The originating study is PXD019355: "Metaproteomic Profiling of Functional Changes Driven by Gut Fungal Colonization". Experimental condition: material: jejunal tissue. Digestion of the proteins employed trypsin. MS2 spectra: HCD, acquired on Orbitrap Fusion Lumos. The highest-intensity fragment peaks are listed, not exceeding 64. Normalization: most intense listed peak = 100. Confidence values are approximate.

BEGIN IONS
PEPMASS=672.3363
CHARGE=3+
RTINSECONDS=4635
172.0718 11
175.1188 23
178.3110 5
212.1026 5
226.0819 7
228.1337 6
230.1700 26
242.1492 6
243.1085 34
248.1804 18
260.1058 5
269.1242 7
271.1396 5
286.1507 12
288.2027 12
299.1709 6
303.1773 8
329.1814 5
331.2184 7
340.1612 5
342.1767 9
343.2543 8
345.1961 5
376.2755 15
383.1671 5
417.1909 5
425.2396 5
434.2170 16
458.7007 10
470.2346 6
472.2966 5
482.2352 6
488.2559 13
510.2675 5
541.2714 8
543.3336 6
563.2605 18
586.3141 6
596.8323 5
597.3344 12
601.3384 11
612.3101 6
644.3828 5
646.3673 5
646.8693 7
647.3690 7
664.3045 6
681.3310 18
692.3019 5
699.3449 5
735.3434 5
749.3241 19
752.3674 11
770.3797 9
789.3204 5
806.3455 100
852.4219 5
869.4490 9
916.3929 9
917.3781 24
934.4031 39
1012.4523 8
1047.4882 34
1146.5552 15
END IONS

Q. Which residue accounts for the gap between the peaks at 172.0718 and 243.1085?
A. The gap amounts to 71.0367; the matching residue is alanine (A) at residue mass 71.0371.

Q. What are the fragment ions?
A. 175.1188: y1, 303.1773: y2, 434.2170: y3, 563.2605: y4, 692.3019: y5, 749.3241: y6, 806.3455: y7, 934.4031: y8, 1047.4882: y9, 1146.5552: y10, 172.0718: b2, 243.1085: b3, 342.1767: b4, 470.2346: b5, 541.2714: b6, 612.3101: b7, 699.3449: b8, 770.3797: b9, 869.4490: b10, 286.1507: y2-NH3, 417.1909: y3-NH3, 789.3204: y7-NH3, 916.3929: y8-H2O, 917.3781: y8-NH3, 458.7007: y8-H2O 2+, 226.0819: b3-NH3, 681.3310: b8-H2O, 752.3674: b9-H2O, 852.4219: b10-NH3, 228.1337: internal VQ, 242.1492: internal LQ, 260.1058: internal MQ, 271.1396: internal QAA, 299.1709: internal AVQ, 329.1814: internal ASAV

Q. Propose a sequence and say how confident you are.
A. NGAVQAASAVVLQGGEEMQR
ID confidence: secure
Other candidates: none close

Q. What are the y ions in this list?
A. y1, y2, y3, y4, y5, y6, y7, y8, y9 and y10.

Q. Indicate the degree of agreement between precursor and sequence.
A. Referenced to the computed m/z of 672.3373, the error is -1.5 ppm.

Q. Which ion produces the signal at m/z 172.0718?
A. Ion: b2. m/z: 172.0718. Corresponds to the first 2 residues (NG), charge 1+.

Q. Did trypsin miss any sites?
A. Missed sites: 0.